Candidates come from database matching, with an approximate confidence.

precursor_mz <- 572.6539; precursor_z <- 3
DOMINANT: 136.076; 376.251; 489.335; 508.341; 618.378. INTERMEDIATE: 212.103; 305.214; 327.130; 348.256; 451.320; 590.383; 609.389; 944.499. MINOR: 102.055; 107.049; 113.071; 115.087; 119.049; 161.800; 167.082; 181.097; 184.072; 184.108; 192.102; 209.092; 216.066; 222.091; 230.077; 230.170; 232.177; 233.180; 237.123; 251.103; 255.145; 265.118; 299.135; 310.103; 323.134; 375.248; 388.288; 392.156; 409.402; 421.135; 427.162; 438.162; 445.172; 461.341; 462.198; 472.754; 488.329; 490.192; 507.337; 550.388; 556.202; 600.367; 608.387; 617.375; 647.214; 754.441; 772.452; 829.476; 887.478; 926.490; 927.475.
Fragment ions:
451.32  y1 +K(+304.21)
508.34  y2 +G
609.39  y3 +T
772.45  y4 +Y
887.48  y5 +D
376.25  b1 +(+304.21)-A
489.34  b2 +I
618.38  b3 +E
829.48  b5 +PN
944.50  b6 +D
754.44  y4-H2O
600.37  b3-H2O
926.49  b6-H2O
927.48  b6-NH3
348.26  a1
461.34  a2
590.38  a3
184.11  int PN-CO
212.10  int PN
230.08  int ND
237.12  int YT-CO
265.12  int YT
327.13  int PND
490.19  int PNDY
102.06  immonium E
136.08  immonium Y
305.21  whole tag
Candidates, best first: {"(+304.21)-AIEPNDYTGK(+304.21)": "99%"}
Modifications: a TMTpro tag on the N-terminus and a TMTpro tag on K10 | Elemental formula: C64[13C]14H124N14[15N]4O24 | Intensity explained: 83% | Cleavages seen: 8 of 9 | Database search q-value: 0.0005 | Protein's organism: Homo sapiens

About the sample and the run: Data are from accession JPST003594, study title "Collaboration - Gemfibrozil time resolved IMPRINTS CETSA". Organism of origin: Homo sapiens. Time-resolved IMPRINTS-CETSA (thermal shift proteomics) study of PC3 prostate cancer cells treated with 1 mM gemfibrozil, to find proteins whose thermal stability changes over time after treatment. DMSO control and four treatment times (30 min, 2 h, 6 h, 12 h) in three biological replicates were TMT16-multiplexed per heating temperature and fractionated before LC-MS. Experimental condition: strain: PC3; fraction: 8. Cleaved with trypsin. Data were collected with HCD fragmentation on Q Exactive.